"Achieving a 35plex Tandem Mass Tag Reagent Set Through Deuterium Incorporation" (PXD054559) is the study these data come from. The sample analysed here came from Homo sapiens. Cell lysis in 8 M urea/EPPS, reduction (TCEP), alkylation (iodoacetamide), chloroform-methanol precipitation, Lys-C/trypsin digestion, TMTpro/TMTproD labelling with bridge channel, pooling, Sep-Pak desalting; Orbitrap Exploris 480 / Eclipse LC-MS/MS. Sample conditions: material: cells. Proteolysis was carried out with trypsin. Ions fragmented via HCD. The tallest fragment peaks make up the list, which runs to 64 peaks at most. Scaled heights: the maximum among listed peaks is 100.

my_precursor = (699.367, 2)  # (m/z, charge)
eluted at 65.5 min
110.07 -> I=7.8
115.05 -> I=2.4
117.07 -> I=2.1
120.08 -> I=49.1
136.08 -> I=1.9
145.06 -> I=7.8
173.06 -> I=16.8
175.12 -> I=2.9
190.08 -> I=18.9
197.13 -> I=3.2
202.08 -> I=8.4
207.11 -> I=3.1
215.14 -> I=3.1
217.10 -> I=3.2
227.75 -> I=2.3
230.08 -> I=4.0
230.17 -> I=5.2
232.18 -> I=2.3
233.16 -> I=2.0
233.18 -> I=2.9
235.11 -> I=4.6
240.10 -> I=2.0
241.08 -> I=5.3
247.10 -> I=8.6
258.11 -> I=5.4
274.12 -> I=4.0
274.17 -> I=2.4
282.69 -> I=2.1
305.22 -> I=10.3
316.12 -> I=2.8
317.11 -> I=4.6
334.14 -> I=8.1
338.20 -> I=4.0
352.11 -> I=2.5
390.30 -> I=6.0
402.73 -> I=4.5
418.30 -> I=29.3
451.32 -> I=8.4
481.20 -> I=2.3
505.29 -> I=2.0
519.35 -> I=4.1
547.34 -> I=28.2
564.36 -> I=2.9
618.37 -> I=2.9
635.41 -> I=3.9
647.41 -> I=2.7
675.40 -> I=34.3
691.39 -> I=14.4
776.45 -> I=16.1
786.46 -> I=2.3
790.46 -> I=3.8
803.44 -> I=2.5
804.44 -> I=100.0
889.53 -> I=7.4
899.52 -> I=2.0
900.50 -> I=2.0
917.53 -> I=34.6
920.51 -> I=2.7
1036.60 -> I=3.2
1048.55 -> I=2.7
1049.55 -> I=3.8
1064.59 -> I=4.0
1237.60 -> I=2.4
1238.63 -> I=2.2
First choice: (tmtpro)-LEQELFSGGN 0.99
PTMs: a TMTpro tag on the N-terminus
Elemental formula: C55[13C]7H97N13[15N]2O21
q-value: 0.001
Measured neutral mass: 1396.719 Da
Stretches of unproven order: G9-N10
Fragment matches: 115.05 = y1-H2O, 117.07 = int SG-CO, 120.08 = immonium F, 145.06 = int SG, 173.06 = y2-NH3, 190.08 = y2, 202.08 = int SGG, 207.11 = int FS-CO, 217.10 = int FS-H2O, 230.08 = y3-NH3, 235.11 = int FS, 240.10 = int EQ-H2O, 247.10 = y3, 258.11 = int EQ, 305.22 = intact tag, 316.12 = y4-H2O, 317.11 = y4-NH3, 334.14 = y4, 390.30 = a1, 418.30 = b1, 481.20 = y5, 519.35 = a2, 547.34 = b2, 647.41 = a3, 675.40 = b3, 776.45 = a4, 804.44 = b4, 889.53 = a5, 899.52 = b5-H2O, 900.50 = b5-NH3, 917.53 = b5, 1036.60 = a6, 1064.59 = b6